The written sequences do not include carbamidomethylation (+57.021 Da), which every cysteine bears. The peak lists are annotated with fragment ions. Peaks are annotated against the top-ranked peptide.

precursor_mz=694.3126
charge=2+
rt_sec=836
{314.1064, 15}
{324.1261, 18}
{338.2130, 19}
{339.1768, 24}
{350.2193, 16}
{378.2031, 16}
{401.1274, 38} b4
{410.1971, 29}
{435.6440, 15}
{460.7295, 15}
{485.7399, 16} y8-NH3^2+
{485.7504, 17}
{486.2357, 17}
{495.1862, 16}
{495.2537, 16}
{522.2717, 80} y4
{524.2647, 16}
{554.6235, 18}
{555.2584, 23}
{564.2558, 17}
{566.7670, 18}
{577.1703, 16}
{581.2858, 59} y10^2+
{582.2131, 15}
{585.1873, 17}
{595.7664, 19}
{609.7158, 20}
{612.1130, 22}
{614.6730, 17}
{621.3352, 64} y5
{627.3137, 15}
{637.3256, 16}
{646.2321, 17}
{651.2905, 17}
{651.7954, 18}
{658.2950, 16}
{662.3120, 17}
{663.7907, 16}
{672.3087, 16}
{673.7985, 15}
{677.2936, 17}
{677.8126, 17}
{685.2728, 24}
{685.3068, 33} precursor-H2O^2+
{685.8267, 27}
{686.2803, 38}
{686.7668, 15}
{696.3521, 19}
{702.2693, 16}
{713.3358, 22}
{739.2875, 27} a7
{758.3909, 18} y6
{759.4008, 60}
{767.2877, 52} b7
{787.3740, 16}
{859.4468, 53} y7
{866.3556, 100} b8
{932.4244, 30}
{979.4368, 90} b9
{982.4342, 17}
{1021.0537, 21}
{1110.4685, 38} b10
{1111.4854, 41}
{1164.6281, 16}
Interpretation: [Glu->pyro-Glu]-EDSSQTHVLMMK
Certainty: favoured
Measured neutral mass: 1386.611 Da

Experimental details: Conditions of this sample: organism: Macaca fascicularis; material: sperm. Peptides were generated by digestion with trypsin. The instrument used was timsTOF Pro.